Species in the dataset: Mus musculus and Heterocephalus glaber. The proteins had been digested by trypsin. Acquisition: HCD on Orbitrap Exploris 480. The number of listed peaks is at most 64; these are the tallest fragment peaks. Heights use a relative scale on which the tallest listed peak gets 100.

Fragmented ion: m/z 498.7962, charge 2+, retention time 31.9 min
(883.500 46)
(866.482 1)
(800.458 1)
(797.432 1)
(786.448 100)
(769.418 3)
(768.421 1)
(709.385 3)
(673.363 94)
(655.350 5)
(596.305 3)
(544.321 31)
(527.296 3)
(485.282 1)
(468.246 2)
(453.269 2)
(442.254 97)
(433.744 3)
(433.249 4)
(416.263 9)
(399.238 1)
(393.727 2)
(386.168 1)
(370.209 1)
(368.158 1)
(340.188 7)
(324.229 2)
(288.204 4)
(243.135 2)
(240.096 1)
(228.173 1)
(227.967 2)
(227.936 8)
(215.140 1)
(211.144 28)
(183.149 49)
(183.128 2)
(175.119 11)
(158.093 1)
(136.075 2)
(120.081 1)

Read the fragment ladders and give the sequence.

Taking the precursor at m/z 498.7962 with its charge of 2+, we get a neutral mass of 995.578 Da.

For the y series, read from the C-terminus and start from water plus a proton (19.018):
y1 175.119: +156.101 = R
y2 288.204: +113.085 = L/I
y3 416.263: +128.059 = Q
y4 544.321: +128.058 = Q
y5 673.363: +129.042 = E
y6 786.448: +113.085 = L/I
y7 883.500: +97.052 = P
Last y -> MH+ (whole peptide): 113.09 = L/I

b series, N-terminal end first, starting from the mass of a proton (1.007):
b2 211.144: +210.137 = a gap that could be L/I + P
b3 324.229: +113.085 = L/I
b4 453.269: +129.040 = E
b6 709.385: +256.116 = a mass that would fit Q + Q
(MH+ - H2O) less the final b ion: 269.19 = a gap that could be L/I + R

Record: peptide LPLEQQIR, matched; mass 995.576 Da, calculated. Note that the steps do not separate L from I.

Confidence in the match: confident, 99%
Peak identities: 158.093 y1-NH3, 175.119 y1, 183.149 a2, 211.144 b2, 215.140 LE-CO internal, 243.135 LE internal, 288.204 y2, 324.229 b3, 340.188 PLE internal, 368.158 EQQ-H2O internal, 370.209 QQI internal, 386.168 EQQ internal, 393.727 y6++, 399.238 y3-NH3, 416.263 y3, 433.249 y7-H2O++, 433.744 y7-NH3++, 442.254 y7++, 453.269 b4, 468.246 PLEQ internal, 527.296 y4-NH3, 544.321 y4, 596.305 PLEQQ internal, 655.350 y5-H2O, 673.363 y5, 709.385 b6, 769.418 y6-NH3, 786.448 y6, 866.482 y7-NH3, 883.500 y7